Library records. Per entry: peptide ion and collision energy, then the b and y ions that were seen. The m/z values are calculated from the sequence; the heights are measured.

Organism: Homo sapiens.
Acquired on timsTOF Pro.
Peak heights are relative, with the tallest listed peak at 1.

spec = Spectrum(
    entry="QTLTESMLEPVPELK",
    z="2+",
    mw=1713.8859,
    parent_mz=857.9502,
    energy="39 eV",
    mz=np.array([682.413, 486.292, 573.288, 811.456, 924.540, 1271.655, 791.360, 1055.581, 1485.787, 1142.613]),
    height=np.array([1.000, 0.846, 0.740, 0.740, 0.711, 0.711, 0.625, 0.490, 0.452, 0.087]),
    label=["y6", "y4", "b5", "y7", "y8", "y11", "b7", "y9", "y13", "y10"]
)

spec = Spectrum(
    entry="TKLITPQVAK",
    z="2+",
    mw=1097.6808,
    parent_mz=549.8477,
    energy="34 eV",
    mz=np.array([317.218, 654.419, 542.330, 756.461, 230.150, 343.234, 643.377, 782.477, 881.545, 869.545]),
    height=np.array([1.000, 0.872, 0.862, 0.771, 0.752, 0.697, 0.679, 0.569, 0.431, 0.183]),
    label=["y3", "b6", "y5", "y7", "b2", "b3", "y6", "b7", "b8", "y8"]
)

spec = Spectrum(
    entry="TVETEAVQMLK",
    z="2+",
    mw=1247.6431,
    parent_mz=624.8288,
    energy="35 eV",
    mz=np.array([330.166, 618.364, 1048.534, 989.461, 818.444, 560.256, 519.296, 919.492, 689.401]),
    height=np.array([1.000, 0.748, 0.738, 0.542, 0.477, 0.448, 0.383, 0.318, 0.308]),
    label=["b3", "y5", "y9", "b9", "y7", "b5", "y4", "y8", "y6"]
)

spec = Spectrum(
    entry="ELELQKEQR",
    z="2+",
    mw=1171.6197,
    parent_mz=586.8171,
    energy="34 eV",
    mz=np.array([560.315, 372.177, 432.220, 801.458, 870.457, 1043.584, 930.500, 688.374, 303.178]),
    height=np.array([1.000, 0.893, 0.553, 0.505, 0.495, 0.456, 0.408, 0.359, 0.340]),
    label=["y4", "b3", "y3", "y6", "b7", "y8", "y7", "y5", "y2"]
)

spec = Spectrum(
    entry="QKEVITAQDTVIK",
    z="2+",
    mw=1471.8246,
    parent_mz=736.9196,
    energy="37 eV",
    mz=np.array([774.436, 875.483, 460.313, 386.203, 485.272, 598.356, 1087.636, 575.340, 1216.678, 988.567, 699.404, 1213.642, 703.398, 1013.526]),
    height=np.array([1.000, 0.737, 0.513, 0.480, 0.480, 0.447, 0.421, 0.408, 0.362, 0.342, 0.335, 0.309, 0.237, 0.066]),
    label=["y7", "y8", "y4", "b3", "b4", "b5", "y10", "y5", "y11", "y9", "b6", "b11", "y6", "b9"]
)

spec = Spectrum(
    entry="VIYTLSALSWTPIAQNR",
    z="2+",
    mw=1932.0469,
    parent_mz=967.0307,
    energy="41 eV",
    mz=np.array([477.271, 698.394, 417.220, 488.258, 677.387, 748.424, 799.442, 1072.553, 1456.791, 948.540, 985.521, 1185.637, 1343.707, 590.355, 861.508]),
    height=np.array([1.000, 0.958, 0.810, 0.719, 0.703, 0.636, 0.628, 0.611, 0.438, 0.430, 0.421, 0.405, 0.364, 0.355, 0.355]),
    label=["b4", "y6", "y3", "y4", "b6", "b7", "y7", "y9", "y13", "b9", "y8", "y10", "y12", "b5", "b8"]
)

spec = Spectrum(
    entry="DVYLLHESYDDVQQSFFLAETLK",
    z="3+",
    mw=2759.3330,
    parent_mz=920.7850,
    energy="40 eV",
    mz=np.array([656.351, 592.322, 491.250, 725.330, 1100.515, 896.905, 361.245, 945.960, 1192.094, 675.796, 490.287, 674.408, 1235.558, 1120.531, 870.436, 378.166, 968.545, 561.324, 957.468, 1055.577, 1350.585, 853.389, 741.393, 821.477, 1577.712, 604.334, 1449.653, 1183.636]),
    height=np.array([1.000, 0.886, 0.829, 0.793, 0.793, 0.721, 0.714, 0.693, 0.671, 0.643, 0.622, 0.579, 0.493, 0.471, 0.443, 0.436, 0.428, 0.400, 0.393, 0.393, 0.393, 0.357, 0.329, 0.300, 0.207, 0.164, 0.164, 0.086]),
    label=["y11²⁺", "y10²⁺", "b4", "b12²⁺", "b18²⁺", "b15²⁺", "y3", "y16²⁺", "y20²⁺", "b11²⁺", "y4", "y6", "b10", "b9", "b7", "b3", "y8", "y5", "b8", "y9", "b11", "b14²⁺", "b6", "y7", "b13", "b5", "b12", "y10"]
)

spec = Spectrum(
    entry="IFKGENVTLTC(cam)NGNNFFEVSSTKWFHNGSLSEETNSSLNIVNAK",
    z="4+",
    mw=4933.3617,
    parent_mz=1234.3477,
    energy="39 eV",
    mz=np.array([1230.579, 858.504, 658.388, 771.472, 945.536, 332.193]),
    height=np.array([1.000, 0.847, 0.667, 0.595, 0.469, 0.378]),
    label=["b22²⁺", "y8", "y6", "y7", "y9", "y3"]
)

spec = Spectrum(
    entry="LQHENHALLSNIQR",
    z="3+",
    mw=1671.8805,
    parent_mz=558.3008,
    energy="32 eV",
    mz=np.array([730.421, 526.304, 303.178, 843.505, 617.337, 508.251, 415.699, 716.376, 380.180, 472.241, 759.353, 379.209, 647.847, 830.390, 622.294, 914.542, 530.305, 1051.601, 1294.686, 943.474, 1165.644]),
    height=np.array([1.000, 0.528, 0.498, 0.472, 0.464, 0.451, 0.442, 0.416, 0.391, 0.391, 0.335, 0.313, 0.305, 0.283, 0.271, 0.271, 0.258, 0.232, 0.202, 0.155, 0.146]),
    label=["y6", "y9²⁺", "y2", "y7", "y5", "b4", "b7²⁺", "y12²⁺", "b6²⁺", "b8²⁺", "b6", "b3", "y11²⁺", "b7", "b5", "y8", "y4", "y9", "y11", "b8", "y10"]
)

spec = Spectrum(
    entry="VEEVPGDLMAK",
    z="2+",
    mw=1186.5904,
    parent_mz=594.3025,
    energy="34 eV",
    mz=np.array([358.161, 349.190, 839.415, 462.274, 726.330]),
    height=np.array([1.000, 0.798, 0.766, 0.702, 0.468]),
    label=["b3", "y3", "b8", "y4", "b7"]
)

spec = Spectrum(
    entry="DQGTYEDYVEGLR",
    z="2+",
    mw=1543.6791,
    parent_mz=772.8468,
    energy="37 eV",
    mz=np.array([402.162, 851.426, 573.336, 736.399, 1143.532, 980.468, 1244.579, 809.295, 301.114, 474.267, 1301.601]),
    height=np.array([1.000, 0.675, 0.667, 0.627, 0.563, 0.532, 0.508, 0.421, 0.413, 0.365, 0.238]),
    label=["b4", "y7", "y5", "y6", "y9", "y8", "y10", "b7", "b3", "y4", "y11"]
)